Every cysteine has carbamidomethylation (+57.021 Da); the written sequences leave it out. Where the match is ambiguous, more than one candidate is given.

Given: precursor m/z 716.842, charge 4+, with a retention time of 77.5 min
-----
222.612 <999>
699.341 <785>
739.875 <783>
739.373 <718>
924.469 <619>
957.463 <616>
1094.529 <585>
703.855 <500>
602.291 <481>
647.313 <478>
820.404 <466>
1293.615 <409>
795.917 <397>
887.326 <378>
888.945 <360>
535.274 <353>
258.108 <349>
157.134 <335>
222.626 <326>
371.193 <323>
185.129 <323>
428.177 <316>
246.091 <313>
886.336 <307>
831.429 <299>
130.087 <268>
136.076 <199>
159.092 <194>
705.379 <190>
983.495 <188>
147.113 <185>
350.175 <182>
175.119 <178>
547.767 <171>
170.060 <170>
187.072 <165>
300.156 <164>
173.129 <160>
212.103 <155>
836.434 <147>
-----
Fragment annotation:
130.087  y1-NH3
147.113  y1
157.134  int LA-CO
185.129  int LA
187.072  int AD
212.103  int PN
246.091  b2
258.108  int ADA
300.156  int LAD
371.193  int LADA
428.177  int PNTD
535.274  y5
547.767  y10^2+
647.313  y12^2+
703.855  y13^2+
705.379  y7
739.373  y14^2+
739.875  y14^2+ M+1
795.917  y15^2+
820.404  y8
831.429  y16^2+
886.336  b9-H2O
887.326  b9-NH3
888.945  y17^2+
924.469  y18^2+
957.463  y9
1094.529  y10
1293.615  y12
Match: MNSGPNTDSLADALAIAQHHDAVTGTEK (0.99)
Modified residues: none | Theoretical neutral mass: 2863.3406 Da | Share of listed intensity explained: 72% | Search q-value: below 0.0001 | From protein: Alpha-mannosidase (KK1_037047, A0A151RG66) | Location: 367-394 | Stretches of unproven order: M1-N2, S3-L10, A17-Q18, A22-V23, T24-E27

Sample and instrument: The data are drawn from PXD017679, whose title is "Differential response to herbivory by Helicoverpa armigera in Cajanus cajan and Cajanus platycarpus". The sample material stems from Cajanus cajan. Recorded for this sample: material: leaf. The digest was prepared with trypsin. Spectra were acquired on Q Exactive HF.